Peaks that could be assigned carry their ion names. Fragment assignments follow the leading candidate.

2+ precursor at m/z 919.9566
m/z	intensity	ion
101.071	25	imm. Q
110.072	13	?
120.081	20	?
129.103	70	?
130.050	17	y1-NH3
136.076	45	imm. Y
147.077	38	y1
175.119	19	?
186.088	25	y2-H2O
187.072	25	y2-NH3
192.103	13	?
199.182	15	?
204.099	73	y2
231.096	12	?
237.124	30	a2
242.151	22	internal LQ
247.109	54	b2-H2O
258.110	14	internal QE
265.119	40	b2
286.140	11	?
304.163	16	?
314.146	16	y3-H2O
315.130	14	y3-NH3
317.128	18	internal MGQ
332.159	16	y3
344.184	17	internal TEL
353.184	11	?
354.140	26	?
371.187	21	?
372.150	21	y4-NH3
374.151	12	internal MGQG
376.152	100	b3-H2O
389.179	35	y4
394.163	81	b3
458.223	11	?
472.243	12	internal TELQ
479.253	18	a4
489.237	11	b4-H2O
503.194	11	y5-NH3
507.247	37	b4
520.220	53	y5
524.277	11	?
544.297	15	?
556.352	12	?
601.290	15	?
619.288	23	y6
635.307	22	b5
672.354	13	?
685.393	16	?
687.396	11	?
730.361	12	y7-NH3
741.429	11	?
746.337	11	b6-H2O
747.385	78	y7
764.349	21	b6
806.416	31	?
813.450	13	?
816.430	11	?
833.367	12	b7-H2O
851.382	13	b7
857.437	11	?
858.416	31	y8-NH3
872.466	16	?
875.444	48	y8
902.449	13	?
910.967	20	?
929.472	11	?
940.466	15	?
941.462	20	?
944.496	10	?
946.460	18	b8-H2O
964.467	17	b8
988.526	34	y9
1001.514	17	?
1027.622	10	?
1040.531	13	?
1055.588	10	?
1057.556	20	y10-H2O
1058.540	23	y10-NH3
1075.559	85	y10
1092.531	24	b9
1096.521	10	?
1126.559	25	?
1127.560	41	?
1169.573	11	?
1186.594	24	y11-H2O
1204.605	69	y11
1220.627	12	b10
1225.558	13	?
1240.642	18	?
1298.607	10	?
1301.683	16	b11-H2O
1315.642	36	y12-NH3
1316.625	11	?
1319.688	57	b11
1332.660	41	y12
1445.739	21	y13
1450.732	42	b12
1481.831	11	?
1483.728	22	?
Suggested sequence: YTELQESLQKVMGQGQ [almost certain]
PTMs: none | Calculated monoisotopic mass: 1837.8880 Da | Precursor error: +5.8 ppm | Matched intensity: 69% | Cleavages seen: 14 of 15 | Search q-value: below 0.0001 | Source protein: Prefoldin subunit beta (pfdB, Q6M0M5) | Organism: Methanococcus maripaludis | Order not shown by the fragments: Y1-T2

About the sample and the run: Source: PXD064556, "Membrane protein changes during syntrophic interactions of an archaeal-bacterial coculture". Organisms in this study: Nitratidesulfovibrio vulgaris str. Hildenborough and Methanococcus maripaludis S2. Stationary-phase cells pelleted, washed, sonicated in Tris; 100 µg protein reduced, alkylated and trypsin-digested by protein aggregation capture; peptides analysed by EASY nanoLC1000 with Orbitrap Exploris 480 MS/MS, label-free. Conditions of this sample: material: whole cells; medium: CCMA medium, anaerobic, 37 °C; time: stationary phase. The peptides result from digestion with trypsin. Note that the data were acquired on Orbitrap Exploris 480 with HCD fragmentation.